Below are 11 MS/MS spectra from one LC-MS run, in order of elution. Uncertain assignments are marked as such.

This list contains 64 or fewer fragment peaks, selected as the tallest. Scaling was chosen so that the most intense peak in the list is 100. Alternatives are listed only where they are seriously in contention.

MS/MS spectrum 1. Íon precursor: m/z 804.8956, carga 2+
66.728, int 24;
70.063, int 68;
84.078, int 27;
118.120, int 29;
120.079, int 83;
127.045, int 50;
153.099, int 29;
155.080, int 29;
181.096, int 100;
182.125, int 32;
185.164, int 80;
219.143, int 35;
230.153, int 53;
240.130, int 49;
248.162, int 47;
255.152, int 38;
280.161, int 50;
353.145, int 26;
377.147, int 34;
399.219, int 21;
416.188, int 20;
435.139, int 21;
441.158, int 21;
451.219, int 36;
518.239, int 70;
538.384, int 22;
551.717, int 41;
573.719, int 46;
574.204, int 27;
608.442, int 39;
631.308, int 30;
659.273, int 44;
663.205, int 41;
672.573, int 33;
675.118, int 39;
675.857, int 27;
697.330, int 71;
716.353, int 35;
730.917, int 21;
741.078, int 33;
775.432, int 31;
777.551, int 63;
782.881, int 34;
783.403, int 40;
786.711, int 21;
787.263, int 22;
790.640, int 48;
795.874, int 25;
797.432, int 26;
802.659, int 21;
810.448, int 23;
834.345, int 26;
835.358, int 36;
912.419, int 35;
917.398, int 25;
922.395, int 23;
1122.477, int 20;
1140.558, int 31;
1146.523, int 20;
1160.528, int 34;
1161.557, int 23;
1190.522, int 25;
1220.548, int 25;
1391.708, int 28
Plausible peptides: no peptide assigned

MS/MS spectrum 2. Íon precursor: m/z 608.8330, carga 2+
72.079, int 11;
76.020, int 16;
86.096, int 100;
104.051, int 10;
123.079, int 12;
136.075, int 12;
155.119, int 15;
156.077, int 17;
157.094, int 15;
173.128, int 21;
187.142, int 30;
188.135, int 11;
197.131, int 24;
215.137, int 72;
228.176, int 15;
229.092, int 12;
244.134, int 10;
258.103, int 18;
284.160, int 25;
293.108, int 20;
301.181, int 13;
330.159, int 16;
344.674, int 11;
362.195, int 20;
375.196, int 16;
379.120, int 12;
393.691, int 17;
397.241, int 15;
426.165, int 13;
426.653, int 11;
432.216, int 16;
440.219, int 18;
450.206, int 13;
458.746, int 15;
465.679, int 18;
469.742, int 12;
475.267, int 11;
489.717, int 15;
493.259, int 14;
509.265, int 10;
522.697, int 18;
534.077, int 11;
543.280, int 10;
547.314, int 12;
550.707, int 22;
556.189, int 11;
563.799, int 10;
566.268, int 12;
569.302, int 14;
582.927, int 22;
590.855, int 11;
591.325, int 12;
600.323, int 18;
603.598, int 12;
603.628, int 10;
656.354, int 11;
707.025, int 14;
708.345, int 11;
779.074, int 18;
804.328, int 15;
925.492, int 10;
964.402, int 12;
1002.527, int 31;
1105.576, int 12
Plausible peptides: not identified

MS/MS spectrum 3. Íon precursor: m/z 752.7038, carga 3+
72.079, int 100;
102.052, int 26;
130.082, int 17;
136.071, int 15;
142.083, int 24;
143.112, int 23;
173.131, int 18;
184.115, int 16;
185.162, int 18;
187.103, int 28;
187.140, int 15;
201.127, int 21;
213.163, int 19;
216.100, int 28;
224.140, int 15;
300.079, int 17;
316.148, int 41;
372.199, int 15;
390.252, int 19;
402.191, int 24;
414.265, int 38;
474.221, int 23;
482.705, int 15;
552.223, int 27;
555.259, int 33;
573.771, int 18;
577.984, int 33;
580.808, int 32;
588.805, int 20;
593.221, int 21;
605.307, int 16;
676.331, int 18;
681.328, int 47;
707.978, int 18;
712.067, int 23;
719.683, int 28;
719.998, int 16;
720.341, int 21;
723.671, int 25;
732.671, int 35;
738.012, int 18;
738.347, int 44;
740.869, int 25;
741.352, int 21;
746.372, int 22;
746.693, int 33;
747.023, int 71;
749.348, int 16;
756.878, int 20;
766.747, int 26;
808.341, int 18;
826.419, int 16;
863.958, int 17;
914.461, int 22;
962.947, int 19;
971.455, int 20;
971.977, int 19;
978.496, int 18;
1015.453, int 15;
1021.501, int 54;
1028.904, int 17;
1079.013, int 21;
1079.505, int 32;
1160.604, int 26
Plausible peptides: no reliable match

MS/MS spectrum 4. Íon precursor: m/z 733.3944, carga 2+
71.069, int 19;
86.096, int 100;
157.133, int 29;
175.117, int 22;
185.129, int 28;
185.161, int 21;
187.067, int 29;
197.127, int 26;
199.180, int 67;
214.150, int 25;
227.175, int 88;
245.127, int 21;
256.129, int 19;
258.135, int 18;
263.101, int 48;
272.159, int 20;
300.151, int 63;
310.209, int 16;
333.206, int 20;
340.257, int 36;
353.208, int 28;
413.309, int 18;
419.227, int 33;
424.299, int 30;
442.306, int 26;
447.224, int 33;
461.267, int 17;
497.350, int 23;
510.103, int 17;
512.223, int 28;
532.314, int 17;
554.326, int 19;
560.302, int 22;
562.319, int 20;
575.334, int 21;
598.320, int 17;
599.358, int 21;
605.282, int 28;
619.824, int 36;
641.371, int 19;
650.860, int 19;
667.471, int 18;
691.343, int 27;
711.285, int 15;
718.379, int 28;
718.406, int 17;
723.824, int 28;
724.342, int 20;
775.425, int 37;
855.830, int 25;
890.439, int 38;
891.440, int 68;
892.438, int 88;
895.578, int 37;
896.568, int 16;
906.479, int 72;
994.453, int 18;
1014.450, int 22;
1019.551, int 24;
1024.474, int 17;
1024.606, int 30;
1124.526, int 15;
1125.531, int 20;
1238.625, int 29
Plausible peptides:
- AIDFLMGGVSAAVSK: firm
Fragment matches: imm. L/I = 86.10; y10+ = 906.48; b3+ = 300.15; y9+ = 775.43; a4+ = 419.23; b4+ = 447.22; a2+ = 157.13; b2+ = 185.13; b6+ = 691.34; y11+ = 1019.55; b5+ = 560.30; a3+ = 272.16; y6+ = 562.32; a5+ = 532.31; y8+ = 718.41

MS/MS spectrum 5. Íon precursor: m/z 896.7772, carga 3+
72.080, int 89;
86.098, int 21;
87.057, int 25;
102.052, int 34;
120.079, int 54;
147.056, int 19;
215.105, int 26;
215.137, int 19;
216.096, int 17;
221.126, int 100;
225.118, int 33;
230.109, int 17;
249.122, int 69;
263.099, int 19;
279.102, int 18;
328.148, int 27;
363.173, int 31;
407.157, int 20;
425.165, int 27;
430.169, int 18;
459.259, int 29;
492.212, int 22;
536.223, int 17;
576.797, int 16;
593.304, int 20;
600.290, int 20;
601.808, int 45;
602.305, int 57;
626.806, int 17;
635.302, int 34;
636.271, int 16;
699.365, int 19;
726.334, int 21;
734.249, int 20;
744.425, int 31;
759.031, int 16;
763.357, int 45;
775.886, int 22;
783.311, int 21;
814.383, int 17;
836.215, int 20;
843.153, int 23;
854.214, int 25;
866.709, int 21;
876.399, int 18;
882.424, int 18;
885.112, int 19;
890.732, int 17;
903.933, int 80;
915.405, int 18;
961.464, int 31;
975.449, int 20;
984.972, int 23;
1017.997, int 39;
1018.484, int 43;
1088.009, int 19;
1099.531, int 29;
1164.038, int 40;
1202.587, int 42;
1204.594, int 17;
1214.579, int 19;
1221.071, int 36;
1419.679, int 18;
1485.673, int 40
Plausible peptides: unknown

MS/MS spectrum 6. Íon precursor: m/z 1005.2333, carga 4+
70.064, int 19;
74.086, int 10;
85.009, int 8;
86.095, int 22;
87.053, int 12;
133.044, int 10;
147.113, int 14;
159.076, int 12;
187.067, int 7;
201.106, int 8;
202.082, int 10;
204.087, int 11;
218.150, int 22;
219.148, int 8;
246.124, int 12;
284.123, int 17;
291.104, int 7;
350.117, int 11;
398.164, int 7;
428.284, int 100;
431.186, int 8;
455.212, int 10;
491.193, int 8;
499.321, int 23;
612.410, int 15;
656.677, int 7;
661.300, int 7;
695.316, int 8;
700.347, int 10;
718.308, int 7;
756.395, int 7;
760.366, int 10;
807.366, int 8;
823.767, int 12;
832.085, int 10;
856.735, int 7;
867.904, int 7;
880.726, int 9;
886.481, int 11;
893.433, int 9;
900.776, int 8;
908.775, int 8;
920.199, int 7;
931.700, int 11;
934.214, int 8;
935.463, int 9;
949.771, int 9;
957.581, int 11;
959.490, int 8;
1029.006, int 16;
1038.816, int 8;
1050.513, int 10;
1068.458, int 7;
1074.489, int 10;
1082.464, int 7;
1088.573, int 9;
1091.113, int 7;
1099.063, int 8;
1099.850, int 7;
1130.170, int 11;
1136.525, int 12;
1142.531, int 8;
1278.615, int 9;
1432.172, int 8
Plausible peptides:
- DAPMFVVGVNEHEYK[Carbamyl]PELNVVSNASC[Carbamidomethyl]TTNC[Carbamidomethyl]LAPLAK: speculative
Fragment matches: y4+ = 428.28; y5+ = 499.32; imm. L/I = 86.10; y2+ = 218.15; imm. P = 70.06; b3+ = 284.12; y6+ = 612.41; y1+ = 147.11; a2+ = 159.08; y8+ = 886.48; int SN = 202.08; b7+ = 760.37; imm. C(cam) = 133.04; y10+ = 1088.57; b11-NH3+ = 1142.53; b6+ = 661.30

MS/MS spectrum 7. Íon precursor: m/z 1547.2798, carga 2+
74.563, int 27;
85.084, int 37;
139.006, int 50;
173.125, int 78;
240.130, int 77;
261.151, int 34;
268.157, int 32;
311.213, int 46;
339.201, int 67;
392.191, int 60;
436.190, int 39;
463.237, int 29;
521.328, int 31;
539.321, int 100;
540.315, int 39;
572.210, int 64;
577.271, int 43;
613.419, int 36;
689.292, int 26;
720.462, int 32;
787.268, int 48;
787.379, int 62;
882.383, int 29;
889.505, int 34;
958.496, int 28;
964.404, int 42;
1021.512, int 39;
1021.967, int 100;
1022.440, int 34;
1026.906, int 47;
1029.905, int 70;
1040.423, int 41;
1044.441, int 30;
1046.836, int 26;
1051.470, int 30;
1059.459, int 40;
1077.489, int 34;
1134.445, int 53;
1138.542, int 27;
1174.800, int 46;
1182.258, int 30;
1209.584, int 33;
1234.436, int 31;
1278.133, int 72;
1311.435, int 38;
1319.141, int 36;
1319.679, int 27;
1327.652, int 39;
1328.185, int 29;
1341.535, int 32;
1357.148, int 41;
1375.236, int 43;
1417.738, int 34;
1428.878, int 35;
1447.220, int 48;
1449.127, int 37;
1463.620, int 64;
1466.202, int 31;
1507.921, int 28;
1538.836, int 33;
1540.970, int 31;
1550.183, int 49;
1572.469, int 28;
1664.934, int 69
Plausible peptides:
- TVPAAVPAIVFLSGGQSEEEATLNLNAMNK with a sodium ion in place of a proton (+21.982 Da); the site is not settled: tentative
Fragment matches: b6+ = 539.32; a2+ = 173.13; y24++ = 1278.13; int VPAA = 339.20; y7-NH3+ = 787.38; y3+ = 392.19; y28++ = 1447.22; y5+ = 577.27; y25++ = 1327.65; y25-NH3++ = 1319.14; y2+ = 261.15; y4+ = 463.24

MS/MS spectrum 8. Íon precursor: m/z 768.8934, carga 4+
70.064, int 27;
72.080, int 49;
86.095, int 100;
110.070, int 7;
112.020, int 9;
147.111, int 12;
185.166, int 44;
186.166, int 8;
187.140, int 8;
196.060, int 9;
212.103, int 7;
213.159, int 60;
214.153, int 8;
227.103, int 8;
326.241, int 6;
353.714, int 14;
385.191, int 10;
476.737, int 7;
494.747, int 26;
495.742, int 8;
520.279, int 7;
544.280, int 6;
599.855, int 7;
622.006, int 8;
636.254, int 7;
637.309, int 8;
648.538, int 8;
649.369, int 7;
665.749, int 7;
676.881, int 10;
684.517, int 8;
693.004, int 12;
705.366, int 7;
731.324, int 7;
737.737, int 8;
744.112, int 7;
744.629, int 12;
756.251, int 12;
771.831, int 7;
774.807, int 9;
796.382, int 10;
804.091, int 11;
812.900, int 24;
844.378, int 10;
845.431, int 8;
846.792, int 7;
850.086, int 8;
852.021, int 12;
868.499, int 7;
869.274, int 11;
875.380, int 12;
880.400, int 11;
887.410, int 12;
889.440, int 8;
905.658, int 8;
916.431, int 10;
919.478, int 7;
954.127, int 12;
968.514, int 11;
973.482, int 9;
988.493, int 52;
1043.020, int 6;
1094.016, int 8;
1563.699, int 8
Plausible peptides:
- VLLSIC[Carbamidomethyl]SLLTDPNPDDPLVPEIAHMYK with a sodium ion in place of a proton (+21.982 Da) (unlocalised): tentative
Fragment matches: imm. L/I = 86.10; b2+ = 213.16; y8+ = 988.49; imm. V = 72.08; a2+ = 185.17; imm. P = 70.06; y8++ = 494.75; y14++ = 812.90; y1+ = 147.11; y25+++ = 954.13; y21+++ = 796.38; y24+++ = 916.43; y19++ = 1094.02; int PE = 227.10; int PN = 212.10; imm. H = 110.07; int PNPDDP = 636.25; b8-H2O+ = 868.50; b3+ = 326.24; y9++ = 544.28

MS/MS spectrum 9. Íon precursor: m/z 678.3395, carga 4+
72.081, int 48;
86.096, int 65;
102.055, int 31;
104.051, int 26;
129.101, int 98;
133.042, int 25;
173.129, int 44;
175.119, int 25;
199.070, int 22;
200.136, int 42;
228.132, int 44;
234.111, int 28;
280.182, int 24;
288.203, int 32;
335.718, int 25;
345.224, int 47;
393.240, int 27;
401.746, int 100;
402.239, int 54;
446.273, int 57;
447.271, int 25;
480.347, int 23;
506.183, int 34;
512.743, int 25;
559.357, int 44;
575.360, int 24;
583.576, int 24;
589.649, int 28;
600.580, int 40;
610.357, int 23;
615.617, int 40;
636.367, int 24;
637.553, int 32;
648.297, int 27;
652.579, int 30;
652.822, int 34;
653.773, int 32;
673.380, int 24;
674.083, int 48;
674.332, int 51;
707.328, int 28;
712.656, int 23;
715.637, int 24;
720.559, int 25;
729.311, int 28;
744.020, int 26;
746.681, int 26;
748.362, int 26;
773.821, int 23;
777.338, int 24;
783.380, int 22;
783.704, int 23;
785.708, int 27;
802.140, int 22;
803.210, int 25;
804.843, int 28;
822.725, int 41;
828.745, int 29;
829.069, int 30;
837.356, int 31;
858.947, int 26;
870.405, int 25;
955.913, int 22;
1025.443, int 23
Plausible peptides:
- NLQDIIAILGMDELSEDDKLTVAR plus a calcium ion in place of two protons (+37.947 Da), site not determined: tentative
Fragment matches: y7++ = 401.75; imm. L/I = 86.10; y4+ = 446.27; parent-NH3++++ M+1 = 674.33; parent-NH3++++ = 674.08; imm. V = 72.08; y3+ = 345.22; y5+ = 559.36; b2+ = 228.13; a2+ = 200.14; imm. E = 102.06; y12++ = 707.33; y21+++ = 785.71; y17+++ = 648.30; imm. M = 104.05; y6-NH3++ = 335.72; y1+ = 175.12; y5++ = 280.18

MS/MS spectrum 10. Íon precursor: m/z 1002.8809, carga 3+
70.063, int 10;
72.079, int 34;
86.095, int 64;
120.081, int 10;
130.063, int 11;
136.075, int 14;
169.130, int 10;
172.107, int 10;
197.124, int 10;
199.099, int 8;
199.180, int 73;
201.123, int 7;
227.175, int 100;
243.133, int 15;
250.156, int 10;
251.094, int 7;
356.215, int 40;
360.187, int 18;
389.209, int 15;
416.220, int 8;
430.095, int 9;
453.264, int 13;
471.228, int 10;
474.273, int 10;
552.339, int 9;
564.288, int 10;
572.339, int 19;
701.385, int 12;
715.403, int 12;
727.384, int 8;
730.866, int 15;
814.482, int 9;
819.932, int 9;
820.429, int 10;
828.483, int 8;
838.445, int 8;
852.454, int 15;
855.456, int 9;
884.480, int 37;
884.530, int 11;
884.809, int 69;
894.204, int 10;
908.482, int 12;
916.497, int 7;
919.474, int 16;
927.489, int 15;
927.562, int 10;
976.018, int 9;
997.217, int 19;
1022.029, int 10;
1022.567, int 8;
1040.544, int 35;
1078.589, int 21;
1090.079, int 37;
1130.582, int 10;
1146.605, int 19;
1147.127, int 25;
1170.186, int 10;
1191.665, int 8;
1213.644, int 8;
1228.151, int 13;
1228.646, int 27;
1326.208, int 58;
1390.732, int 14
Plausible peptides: no reliable match

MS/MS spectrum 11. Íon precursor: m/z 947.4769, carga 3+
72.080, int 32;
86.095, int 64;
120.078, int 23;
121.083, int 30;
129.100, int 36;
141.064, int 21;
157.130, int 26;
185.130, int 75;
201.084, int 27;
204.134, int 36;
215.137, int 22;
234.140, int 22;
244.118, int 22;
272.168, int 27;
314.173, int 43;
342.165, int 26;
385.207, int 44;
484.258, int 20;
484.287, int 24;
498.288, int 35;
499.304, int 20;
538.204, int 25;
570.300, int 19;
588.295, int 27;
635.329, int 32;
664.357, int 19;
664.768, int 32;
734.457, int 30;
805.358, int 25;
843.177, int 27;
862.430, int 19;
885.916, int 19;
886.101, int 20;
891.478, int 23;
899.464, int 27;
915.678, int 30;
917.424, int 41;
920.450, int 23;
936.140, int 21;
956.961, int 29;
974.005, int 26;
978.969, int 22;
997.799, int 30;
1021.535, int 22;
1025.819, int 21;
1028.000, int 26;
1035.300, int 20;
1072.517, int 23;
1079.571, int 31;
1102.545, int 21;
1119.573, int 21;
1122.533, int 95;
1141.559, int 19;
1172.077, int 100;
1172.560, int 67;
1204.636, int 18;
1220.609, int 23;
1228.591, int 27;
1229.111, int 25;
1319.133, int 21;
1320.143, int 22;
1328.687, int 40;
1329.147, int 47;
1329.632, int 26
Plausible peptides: no reliable match

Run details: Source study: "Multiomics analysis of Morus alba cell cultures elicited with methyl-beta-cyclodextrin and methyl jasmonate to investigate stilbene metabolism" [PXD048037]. This sample is of Morus alba origin. Sample conditions: material: suspension culture cells; extract: total protein, phenol extraction, tryptic digest; time: 48 h. Proteins were subjected to digestion with trypsin. Instrument: 6550 iFunnel Q-TOF LC/MS (fragmentation by CID).